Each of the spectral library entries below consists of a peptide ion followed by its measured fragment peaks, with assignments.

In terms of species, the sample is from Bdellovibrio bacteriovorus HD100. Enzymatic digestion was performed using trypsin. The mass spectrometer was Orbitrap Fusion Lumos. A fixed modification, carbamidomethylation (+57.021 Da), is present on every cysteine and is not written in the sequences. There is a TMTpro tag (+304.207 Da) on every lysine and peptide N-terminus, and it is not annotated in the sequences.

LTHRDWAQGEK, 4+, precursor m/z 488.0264
226.164 4 y_1++
226.814 9
226.830 7
230.169 5
233.181 3
281.679 14 y_2-H2O++
305.214 21 tag ion
309.849 9 b_5+++
362.543 15
371.875 14 b_6+++
386.223 15
388.288 10
395.889 4
401.230 7
418.298 15 b_1
451.319 100 y_1
455.756 12 b_5-NH3++
464.269 93 b_5++
528.299 14
543.313 18
557.309 57 b_6++
578.830 50
580.363 16 y_2
592.828 69 b_7++
601.341 21
637.383 43 y_3
656.858 12 b_8++
662.857 10
676.855 11 b_9-NH3++
685.367 15 b_9++
730.405 4
748.414 10 y_4-NH3
816.469 14
818.471 17 y_5-H2O
820.482 14
821.485 16
996.518 3
997.521 3
1001.533 3
1025.515 3
Match probability: 99%

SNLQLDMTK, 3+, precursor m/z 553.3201
200.103 4
219.079 4
226.825 24
230.170 4
282.660 4
287.679 11
305.213 9 tag ion
310.190 12
347.182 9
347.683 9
356.069 7
365.706 3
392.246 10 b_1
404.226 3
436.255 13
451.319 45 y_1
478.292 5 a_2
488.278 4 b_2-H2O
505.286 4
506.288 100 b_2
564.313 16
591.378 15 a_3
619.372 45 b_3
636.401 4
683.407 17 y_3
693.355 55
694.358 67
719.435 6 a_4
747.431 39 b_4
780.423 4 y_4-H2O
798.433 20 y_4
806.440 13
807.443 23
877.475 9
878.479 24
911.513 6 y_5
958.514 4 b_6-NH3
975.544 10 b_6
978.544 3
1006.537 8
Match probability: 99%

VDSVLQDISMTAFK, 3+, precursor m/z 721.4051
201.123 5 IS internal
226.822 16
230.170 3
242.149 8 LQ internal
244.092 18 QD internal
298.139 3 DIS-H2O internal
302.116 6
305.214 5 tag ion
316.150 3 DIS internal
340.149 6
344.203 4
353.209 6
357.176 22 LQD internal
404.281 6 b_1
409.750 15
426.196 4
451.319 36 y_1
519.308 9 b_2
531.292 12
588.331 6 b_3-H2O
597.386 4
598.387 66 y_2
606.340 22 b_3
622.347 4
631.349 7
669.424 29 y_3
677.413 9 a_4
687.399 10 b_4-H2O
704.409 7
705.409 100 b_4
770.471 23 y_4
818.492 58 b_5
883.500 3 y_5-H2O
901.510 7 y_5
946.551 12 b_6
970.533 3 y_6-H2O
988.542 13 y_6
1061.576 43 b_7
1174.660 6 b_8
1243.687 4 b_9-H2O
Match probability: 99%